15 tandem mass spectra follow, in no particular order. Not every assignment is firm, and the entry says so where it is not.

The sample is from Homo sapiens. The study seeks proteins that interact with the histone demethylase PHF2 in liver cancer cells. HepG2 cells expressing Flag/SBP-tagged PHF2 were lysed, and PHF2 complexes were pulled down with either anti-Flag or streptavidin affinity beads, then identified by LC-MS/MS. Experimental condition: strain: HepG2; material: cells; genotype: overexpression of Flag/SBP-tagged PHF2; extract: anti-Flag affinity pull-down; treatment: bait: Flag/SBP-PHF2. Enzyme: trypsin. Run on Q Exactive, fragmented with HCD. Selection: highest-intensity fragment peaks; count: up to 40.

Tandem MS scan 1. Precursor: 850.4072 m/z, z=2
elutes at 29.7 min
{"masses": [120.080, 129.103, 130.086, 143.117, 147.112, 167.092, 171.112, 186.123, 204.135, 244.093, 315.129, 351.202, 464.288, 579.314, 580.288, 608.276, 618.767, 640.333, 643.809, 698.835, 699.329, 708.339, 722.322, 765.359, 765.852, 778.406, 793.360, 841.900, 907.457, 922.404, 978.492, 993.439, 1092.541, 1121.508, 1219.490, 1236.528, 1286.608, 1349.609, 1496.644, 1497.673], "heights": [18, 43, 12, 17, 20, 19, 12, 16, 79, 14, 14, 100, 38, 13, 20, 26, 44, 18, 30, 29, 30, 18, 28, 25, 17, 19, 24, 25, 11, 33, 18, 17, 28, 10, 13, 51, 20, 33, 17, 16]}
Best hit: AVDQH(cam)NAEAQDIFGK
Estimated probability: 0.75
Ion assignments: 351.202 y3, 204.135 y2, 1236.528 b11, 618.767 b11++, 129.103 y1-H2O, 464.288 y4, 1349.609 b12, 922.404 b8, 643.809 y11++, 699.329 y12-NH3++, 698.835 y12-H2O++, 722.322 b6, 1092.541 y10, 608.276 b5, 841.900 precursor-NH3++, 765.359 y13++, 793.360 b7, 1286.608 y11, 147.112 y1, 580.288 a5, 778.406 y7, 978.492 y9, 120.080 immonium F, 993.439 b9, 143.117 a2, 186.123 y2-H2O, 315.129 int(NAE), 244.093 int(DQ), 579.314 y5, 1219.490 b11-NH3, 171.112 b2, 130.086 y1-NH3, 907.457 y8, 1121.508 b10

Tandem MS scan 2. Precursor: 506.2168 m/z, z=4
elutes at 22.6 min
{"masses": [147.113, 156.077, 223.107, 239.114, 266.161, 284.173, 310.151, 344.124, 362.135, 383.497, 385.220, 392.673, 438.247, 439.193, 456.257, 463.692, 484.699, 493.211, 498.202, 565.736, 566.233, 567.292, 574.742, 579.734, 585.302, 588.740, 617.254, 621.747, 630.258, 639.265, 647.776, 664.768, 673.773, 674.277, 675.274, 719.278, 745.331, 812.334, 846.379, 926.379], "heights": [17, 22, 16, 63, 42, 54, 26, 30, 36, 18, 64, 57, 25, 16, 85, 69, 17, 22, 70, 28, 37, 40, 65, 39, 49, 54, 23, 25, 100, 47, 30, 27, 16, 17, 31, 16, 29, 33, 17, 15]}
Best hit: D(-h2o)EYERHNSYTC(cam)EATHK
Estimated probability: 0.70
Other contenders: DE(-h2o)YERHNSYTC(cam)EATHK, probability 0.10; DEYE(-h2o)RHNSYTC(cam)EATHK, probability 0.10
Ion assignments, taking the likeliest candidate: 630.258 b10-H2O++, 456.257 y4, 498.202 b8-H2O++, 463.692 b7++, 385.220 y3, 239.114 int(TH), 284.173 y2, 588.740 b9++, 585.302 y5, 639.265 b10++, 266.161 y2-H2O, 567.292 y5-H2O, 579.734 b9-H2O++, 362.135 a3, 812.334 b6, 675.274 b5, 745.331 y6, 310.151 int(ATH), 438.247 y4-H2O, 147.113 y1, 846.379 y7, 439.193 int(EATH), 719.278 b11++, 926.379 b7

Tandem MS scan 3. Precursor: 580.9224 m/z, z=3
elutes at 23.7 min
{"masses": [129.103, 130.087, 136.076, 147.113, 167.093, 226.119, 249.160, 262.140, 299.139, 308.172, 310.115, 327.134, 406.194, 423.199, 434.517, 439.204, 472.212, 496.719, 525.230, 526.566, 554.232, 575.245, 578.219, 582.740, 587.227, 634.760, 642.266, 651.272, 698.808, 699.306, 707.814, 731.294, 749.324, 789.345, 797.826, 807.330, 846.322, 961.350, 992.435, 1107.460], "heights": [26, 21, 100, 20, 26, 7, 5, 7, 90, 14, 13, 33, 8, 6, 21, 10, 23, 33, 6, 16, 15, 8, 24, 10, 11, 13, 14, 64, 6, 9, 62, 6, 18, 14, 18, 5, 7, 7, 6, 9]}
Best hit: YYLH(cam)DDREGEGSDK
Estimated probability: 0.75
Ion assignments: 136.076 immonium Y, 299.139 a2, 651.272 y11++, 707.814 y12++, 496.719 y9++, 327.134 b2, 129.103 y1-H2O, 472.212 y12+++, 434.517 y11+++, 130.087 y1-NH3, 147.113 y1, 797.826 b13++, 749.324 b5, 526.566 y13+++, 554.232 y10++, 308.172 int(LH(cam)), 789.345 y13++, 642.266 y11-H2O++, 310.115 int(H(cam)D), 439.204 y8++, 699.306 y12-NH3++, 1107.460 y10, 406.194 y4, 262.140 y2, 698.808 y12-H2O++, 992.435 y9, 423.199 int(LH(cam)D)

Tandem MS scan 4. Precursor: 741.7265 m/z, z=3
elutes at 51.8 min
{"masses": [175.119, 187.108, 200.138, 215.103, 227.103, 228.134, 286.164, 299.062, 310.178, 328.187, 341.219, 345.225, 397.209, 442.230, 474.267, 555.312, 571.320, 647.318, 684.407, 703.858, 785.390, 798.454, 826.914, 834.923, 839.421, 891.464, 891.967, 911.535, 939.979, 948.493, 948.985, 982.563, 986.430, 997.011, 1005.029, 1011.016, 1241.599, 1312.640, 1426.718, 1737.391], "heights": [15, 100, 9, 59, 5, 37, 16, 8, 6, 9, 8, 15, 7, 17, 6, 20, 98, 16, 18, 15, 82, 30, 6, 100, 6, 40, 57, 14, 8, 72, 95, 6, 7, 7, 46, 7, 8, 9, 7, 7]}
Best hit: DVLNLVYLC(cam)EALNLPEVAR and a sodium ion in place of a proton (+21.982 Da), position not fixed by the fragments
Estimated probability: 0.90
Ion assignments: 834.923 y14++, 187.108 a2, 571.320 y5, 785.390 y13++, 948.493 y16++, 215.103 b2, 891.967 y15++ isotope, 1005.029 y17++, 891.464 y15++, 228.134 int(LN), 798.454 y7, 555.312 b5, 684.407 y6, 442.230 b4, 647.318 y11++, 286.164 y5++, 175.119 y1, 345.225 y3, 703.858 y12++, 911.535 y8, 328.187 b3, 1312.640 b11, 200.138 int(LN-CO), 341.219 int(LNL), 939.979 y16-NH3++, 1241.599 b10, 397.209 int(PEVA), 982.563 y9, 474.267 y4, 310.178 b3-H2O, 227.103 int(PE)

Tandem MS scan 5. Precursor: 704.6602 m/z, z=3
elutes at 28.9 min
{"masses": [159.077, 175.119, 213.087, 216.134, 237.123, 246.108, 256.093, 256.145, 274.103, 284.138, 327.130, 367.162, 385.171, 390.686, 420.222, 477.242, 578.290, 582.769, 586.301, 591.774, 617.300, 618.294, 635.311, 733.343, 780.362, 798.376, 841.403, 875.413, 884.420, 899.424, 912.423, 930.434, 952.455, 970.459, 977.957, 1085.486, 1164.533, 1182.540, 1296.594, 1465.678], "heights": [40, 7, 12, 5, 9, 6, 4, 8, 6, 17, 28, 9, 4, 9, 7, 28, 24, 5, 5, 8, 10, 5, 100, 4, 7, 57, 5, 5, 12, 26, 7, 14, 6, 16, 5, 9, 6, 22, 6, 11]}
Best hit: ASE(cam)SSKPWPDATYGTGSASR
Estimated probability: 0.75
Other contenders: (cam)-ASESSKPWPDATYGTGSASR, probability 0.15
Ion assignments, taking the likeliest candidate: 635.311 y7, 798.376 y8, 159.077 b2, 327.130 b3-H2O, 477.242 y5, 899.424 y9, 578.290 y6, 1182.540 y12, 284.138 int(PW), 970.459 y10, 930.434 b8, 884.420 y17++, 213.087 int(PD), 1465.678 y14, 617.300 y7-H2O, 1085.486 y11, 390.686 y8-H2O++, 591.774 y12++, 256.145 int(PW-CO), 175.119 y1, 420.222 y4, 912.423 b8-H2O, 780.362 y8-H2O, 274.103 int(SE(cam)), 952.455 y10-H2O, 1164.533 y12-H2O, 1296.594 b12-H2O, 246.108 int(TGS), 875.413 y17-H2O++, 216.134 int(SK), 582.769 y12-H2O++, 256.093 int(SE(cam)-H2O), 385.171 int(PDAT), 733.343 y14++

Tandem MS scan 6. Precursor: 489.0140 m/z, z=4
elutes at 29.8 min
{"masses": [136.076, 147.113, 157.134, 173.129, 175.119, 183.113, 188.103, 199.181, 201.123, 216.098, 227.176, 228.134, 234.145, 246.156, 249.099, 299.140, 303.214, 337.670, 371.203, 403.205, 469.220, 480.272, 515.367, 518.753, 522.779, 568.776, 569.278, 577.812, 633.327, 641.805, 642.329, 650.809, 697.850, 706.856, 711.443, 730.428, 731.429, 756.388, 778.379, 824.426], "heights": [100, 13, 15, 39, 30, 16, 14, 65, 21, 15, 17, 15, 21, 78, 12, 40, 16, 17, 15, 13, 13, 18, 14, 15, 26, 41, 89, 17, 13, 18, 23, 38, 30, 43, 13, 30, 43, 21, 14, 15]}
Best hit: LLNTVEETTKD(-h2o)VSGLHSK
Estimated probability: 0.75
Other contenders: LLNTVEETTKDVS(-h2o)GLHSK, probability 0.10
Ion assignments, taking the likeliest candidate: 199.181 a2, 642.329 y12++, 756.388 y14++, 234.145 y2, 227.176 b2, 577.812 y11++, 371.203 y3, 824.426 y8, 633.327 y12-H2O++, 147.113 y1

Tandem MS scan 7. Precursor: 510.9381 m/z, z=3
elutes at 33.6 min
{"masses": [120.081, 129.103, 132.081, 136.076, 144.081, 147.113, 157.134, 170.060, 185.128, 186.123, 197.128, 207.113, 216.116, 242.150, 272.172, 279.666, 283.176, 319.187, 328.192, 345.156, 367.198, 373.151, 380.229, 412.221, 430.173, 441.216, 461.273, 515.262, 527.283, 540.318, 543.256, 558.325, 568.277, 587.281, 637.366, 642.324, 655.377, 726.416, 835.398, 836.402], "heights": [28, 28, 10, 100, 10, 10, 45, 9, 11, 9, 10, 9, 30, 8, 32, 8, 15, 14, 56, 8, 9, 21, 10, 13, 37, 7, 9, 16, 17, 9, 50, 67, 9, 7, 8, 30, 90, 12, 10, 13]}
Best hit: (cam)-WEGLVYAPPGKEK
Estimated probability: 0.75
Ion assignments: 136.076 immonium Y, 655.377 y6, 558.325 y5, 328.192 y6++, 543.256 b4, 430.173 b3, 216.116 a1, 642.324 b5, 129.103 y1-H2O, 373.151 b2, 515.262 a4, 283.176 int(PGK), 319.187 y6-H2O++, 412.221 int(PGKE), 726.416 y7, 380.229 int(PPGK), 147.113 y1, 186.123 int(GK), 540.318 y5-H2O, 461.273 y4, 637.366 y6-H2O, 345.156 a2, 279.666 y5++

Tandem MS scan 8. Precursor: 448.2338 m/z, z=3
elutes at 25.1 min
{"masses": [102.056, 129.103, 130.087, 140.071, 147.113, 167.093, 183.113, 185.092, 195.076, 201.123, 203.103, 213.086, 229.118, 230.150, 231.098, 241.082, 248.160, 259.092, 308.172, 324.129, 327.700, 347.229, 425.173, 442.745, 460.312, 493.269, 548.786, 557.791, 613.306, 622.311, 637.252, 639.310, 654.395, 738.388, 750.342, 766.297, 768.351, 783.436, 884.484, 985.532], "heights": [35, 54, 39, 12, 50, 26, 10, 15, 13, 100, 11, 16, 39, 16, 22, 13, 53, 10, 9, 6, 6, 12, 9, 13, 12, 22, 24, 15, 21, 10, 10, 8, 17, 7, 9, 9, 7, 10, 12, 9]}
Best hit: VEETTEH(cam)LVTK
Estimated probability: 0.90
Mass error: +1.5 ppm; Matched intensity: 85%
Ion assignments: 201.123 a2, 129.103 y1-H2O, 248.160 y2, 147.113 y1, 130.087 y1-NH3, 229.118 b2, 102.056 immonium E, 548.786 y9-H2O++, 493.269 y8++, 231.098 int(ET), 613.306 y10-H2O++, 654.395 y5, 230.150 y2-H2O, 213.086 int(ET-H2O), 185.092 int(TT-H2O), 557.791 y9++, 442.745 y7++, 241.082 int(EE-H2O), 460.312 y4, 884.484 y7, 347.229 y3, 203.103 int(TT), 622.311 y10++, 259.092 int(EE), 783.436 y6, 308.172 int(H(cam)L), 985.532 y8, 324.129 int(EH(cam)), 327.700 y5++

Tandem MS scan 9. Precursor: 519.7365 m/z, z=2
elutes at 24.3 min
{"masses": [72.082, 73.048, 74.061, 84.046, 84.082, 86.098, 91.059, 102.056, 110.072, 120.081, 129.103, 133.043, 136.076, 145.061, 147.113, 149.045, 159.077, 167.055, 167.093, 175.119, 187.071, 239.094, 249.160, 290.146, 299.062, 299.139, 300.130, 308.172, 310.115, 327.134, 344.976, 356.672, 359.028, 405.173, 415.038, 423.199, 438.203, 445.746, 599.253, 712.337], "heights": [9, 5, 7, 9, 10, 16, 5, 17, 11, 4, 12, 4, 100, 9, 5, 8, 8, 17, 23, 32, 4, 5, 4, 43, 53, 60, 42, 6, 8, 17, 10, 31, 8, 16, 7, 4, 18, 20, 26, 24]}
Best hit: YYLH(cam)DDR
Estimated probability: 0.75
Ion assignments: 136.076 immonium Y, 299.139 a2, 290.146 y2, 300.130 y4++, 175.119 y1, 356.672 y5++, 599.253 y4, 712.337 y5, 438.203 y6++, 327.134 b2, 86.098 immonium L/I, 405.173 y3, 110.072 immonium H, 310.115 int(H(cam)D), 308.172 int(LH(cam)), 423.199 int(LH(cam)D)

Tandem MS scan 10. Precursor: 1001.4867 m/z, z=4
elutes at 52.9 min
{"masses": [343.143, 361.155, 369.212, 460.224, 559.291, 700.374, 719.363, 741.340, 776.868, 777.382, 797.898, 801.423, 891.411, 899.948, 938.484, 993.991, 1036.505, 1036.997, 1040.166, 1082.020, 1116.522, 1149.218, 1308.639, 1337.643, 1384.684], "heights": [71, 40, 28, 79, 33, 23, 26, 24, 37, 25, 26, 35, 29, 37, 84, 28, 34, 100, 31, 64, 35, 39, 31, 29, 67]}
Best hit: VTC(cam)VVVDISKDDPEVQFSWFVDDVE(cam)VHTAQTQPR
Estimated probability: 0.25
Other contenders: VTC(cam)VVVDISKDDPEVQFSWFVDD(cam)VEVHTAQTQPR, probability 0.10
Ion assignments, taking the likeliest candidate: 938.484 y8, 460.224 b4, 343.143 b3-H2O, 361.155 b3, 776.868 y13++, 899.948 y15++, 801.423 y7, 1036.505 y17++, 559.291 b5, 719.363 y12++, 700.374 y6

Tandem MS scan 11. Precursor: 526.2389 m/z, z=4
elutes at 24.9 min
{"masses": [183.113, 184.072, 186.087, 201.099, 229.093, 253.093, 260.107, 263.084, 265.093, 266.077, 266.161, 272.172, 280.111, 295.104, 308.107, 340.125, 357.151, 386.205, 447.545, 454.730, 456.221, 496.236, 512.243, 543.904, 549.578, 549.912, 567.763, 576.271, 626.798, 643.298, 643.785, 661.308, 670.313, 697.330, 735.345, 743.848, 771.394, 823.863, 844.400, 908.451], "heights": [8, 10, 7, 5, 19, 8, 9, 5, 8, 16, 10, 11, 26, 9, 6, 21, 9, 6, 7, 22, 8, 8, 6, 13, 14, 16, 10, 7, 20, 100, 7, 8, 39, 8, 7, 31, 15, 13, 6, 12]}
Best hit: (cam)-NGQVC(cam)FSTQDHKPC(cam)NPR
Estimated probability: 0.60
Ion assignments: 643.298 y5, 670.313 y11++, 743.848 y12++, 280.111 int(C(cam)F-CO), 454.730 y7++, 340.125 b3-NH3, 626.798 y10++, 229.093 b2, 549.912 y13+++ isotope, 771.394 y6, 549.578 y13+++, 823.863 y13++, 908.451 y7, 272.172 y2, 266.161 int(HK), 567.763 y9-NH3++, 260.107 int(VC(cam)), 357.151 b3, 253.093 int(DH), 456.221 b4, 661.308 y11-H2O++, 496.236 y12+++, 576.271 y9++, 186.087 int(GQ), 308.107 int(C(cam)F), 512.243 y8++, 201.099 a2

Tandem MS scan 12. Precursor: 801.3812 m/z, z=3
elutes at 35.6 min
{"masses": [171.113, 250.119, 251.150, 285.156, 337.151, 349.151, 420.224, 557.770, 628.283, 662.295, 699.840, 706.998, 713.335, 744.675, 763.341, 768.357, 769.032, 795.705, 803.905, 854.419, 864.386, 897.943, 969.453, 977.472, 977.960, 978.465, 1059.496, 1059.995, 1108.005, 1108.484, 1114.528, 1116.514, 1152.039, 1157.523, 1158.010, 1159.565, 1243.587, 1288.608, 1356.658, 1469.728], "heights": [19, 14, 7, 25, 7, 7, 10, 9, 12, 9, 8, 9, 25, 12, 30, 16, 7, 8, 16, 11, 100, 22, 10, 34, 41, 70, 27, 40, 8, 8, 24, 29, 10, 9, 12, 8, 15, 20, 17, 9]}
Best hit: VANYC(cam)STHLLEHITTNED(-h2o)FR
Estimated probability: 0.75
Other contenders: VANYC(cam)STHLLEHITTNE(-h2o)DFR, probability 0.10
Ion assignments, taking the likeliest candidate: 864.386 y7, 978.465 y16++ isotope, 977.960 y16++, 1059.995 y17++ isotope, 977.472 y8, 763.341 y6, 1116.514 y18++, 1059.496 y17++, 713.335 b12++, 285.156 b3, 1114.528 y9, 897.943 y15++, 1288.608 b11, 171.113 b2, 1356.658 y11, 768.357 y19+++, 803.905 y13++, 1243.587 y10, 744.675 y18+++, 854.419 y14++, 969.453 y16-NH3++, 1152.039 y19++, 557.770 y9++, 662.295 y5, 1469.728 y12, 1159.565 b10, 795.705 precursor-NH3+++, 1108.005 y18-NH3++, 251.150 int(HL), 349.151 int(ANY)

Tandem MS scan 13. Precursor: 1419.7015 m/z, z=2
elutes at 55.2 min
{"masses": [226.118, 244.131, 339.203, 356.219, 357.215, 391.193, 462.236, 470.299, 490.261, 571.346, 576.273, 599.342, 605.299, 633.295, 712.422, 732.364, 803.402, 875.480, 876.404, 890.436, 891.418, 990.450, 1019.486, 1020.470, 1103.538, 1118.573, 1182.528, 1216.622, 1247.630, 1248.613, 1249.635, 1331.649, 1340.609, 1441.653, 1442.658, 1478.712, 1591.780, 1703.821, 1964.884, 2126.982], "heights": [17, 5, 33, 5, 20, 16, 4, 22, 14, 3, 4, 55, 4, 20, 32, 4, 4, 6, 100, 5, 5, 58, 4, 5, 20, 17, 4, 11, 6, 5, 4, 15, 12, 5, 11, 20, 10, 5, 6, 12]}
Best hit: (cam)-VSLLEIYNEELFDLLNPSSDVSER
Estimated probability: 0.75
Ion assignments: 876.404 y8, 990.450 y9, 599.342 b5, 339.203 b3-H2O, 712.422 b6, 470.299 b4, 1103.538 y10, 357.215 b3, 1478.712 y13, 226.118 b2-H2O, 1118.573 b9, 391.193 y3, 1331.649 y12, 490.261 y4, 2126.982 y18, 1216.622 y11, 1591.780 y14, 1247.630 b10, 875.480 b7, 244.131 b2, 1703.821 y15-NH3, 356.219 int(LLE), 605.299 y5, 571.346 a5

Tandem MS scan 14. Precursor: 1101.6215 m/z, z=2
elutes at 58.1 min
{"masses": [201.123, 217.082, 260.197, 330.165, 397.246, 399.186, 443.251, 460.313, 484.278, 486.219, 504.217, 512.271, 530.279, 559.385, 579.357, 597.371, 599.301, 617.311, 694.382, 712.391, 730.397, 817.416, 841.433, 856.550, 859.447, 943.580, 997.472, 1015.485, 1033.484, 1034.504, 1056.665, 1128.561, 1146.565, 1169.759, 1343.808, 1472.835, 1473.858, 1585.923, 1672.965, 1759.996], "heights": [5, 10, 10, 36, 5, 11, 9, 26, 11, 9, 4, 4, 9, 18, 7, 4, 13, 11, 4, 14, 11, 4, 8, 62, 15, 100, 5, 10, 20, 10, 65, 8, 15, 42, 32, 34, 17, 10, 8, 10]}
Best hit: no peptide assigned

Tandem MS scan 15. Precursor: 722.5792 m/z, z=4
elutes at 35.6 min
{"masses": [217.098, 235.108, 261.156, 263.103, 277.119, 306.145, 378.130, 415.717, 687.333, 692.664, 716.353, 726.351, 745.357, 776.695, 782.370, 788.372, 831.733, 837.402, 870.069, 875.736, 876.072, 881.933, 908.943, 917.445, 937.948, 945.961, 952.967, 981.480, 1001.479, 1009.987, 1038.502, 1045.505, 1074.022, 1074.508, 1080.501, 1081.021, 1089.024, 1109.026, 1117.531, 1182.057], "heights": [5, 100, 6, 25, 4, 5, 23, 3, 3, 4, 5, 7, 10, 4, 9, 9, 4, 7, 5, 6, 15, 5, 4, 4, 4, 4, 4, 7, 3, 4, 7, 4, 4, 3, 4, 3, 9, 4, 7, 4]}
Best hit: DFDFESANAQFNKEE(cam)IDREFHNK
Estimated probability: 0.20
Other contenders: DFDFESANAQFNKE(cam)EIDREFHNK, probability 0.20; DFDFESANAQFNKEEID(cam)REFHNK, probability 0.10; DFDFESANAQFNKEEIDREFH(cam)NK, probability 0.05
Ion assignments, taking the likeliest candidate: 235.108 a2, 263.103 b2, 378.130 b3, 876.072 y21+++ isotope, 745.357 y18+++, 788.372 y19+++, 981.480 y15++, 837.402 y20+++, 1038.502 y16++, 1117.531 y18++, 875.736 y21+++, 261.156 y2, 881.933 y13++, 716.353 y17+++, 1074.022 y17++, 945.961 y14++, 1182.057 y19++, 277.119 int(FE), 1109.026 y18-NH3++, 692.664 y16+++, 687.333 y10++, 415.717 y6++